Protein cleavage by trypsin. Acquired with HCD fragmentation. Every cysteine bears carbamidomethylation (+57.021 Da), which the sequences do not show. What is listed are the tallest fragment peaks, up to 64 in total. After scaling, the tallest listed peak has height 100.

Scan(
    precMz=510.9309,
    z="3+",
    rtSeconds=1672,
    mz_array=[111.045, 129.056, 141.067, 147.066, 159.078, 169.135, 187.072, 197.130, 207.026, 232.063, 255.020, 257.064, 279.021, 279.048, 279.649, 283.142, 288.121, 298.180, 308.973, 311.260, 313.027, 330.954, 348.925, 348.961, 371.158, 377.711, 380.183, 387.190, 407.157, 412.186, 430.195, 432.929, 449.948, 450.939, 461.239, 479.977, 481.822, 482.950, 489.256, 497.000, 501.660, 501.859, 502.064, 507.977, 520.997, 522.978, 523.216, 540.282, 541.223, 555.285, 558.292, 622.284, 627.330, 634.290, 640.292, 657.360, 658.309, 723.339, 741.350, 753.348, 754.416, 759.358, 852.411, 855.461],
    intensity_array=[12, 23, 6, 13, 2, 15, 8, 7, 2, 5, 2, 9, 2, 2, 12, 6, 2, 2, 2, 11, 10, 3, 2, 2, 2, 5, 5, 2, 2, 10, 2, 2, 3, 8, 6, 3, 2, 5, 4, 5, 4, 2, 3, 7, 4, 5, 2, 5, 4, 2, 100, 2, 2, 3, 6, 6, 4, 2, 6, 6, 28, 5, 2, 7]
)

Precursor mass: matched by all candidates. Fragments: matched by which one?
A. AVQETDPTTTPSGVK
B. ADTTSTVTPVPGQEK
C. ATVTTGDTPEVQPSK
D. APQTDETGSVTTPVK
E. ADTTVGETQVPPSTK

ADTTSTVTPVPGQEK (B).

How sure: confident, 99%
Peak annotations: a2 (159.078), int(PV-CO) (169.135), b2 (187.072), int(PV) (197.130), y5^2+ (279.649), int(PGQ) (283.142), b3 (288.121), int(VTP) (298.180), b4-H2O (371.158), y7^2+ (377.711), y3-NH3 (387.190), int(PGQE) (412.186), y4 (461.239), y5-H2O (540.282), y5 (558.292), y6 (657.360), b7-H2O (658.309), y7 (754.416), b8-H2O (759.358), y8 (855.461)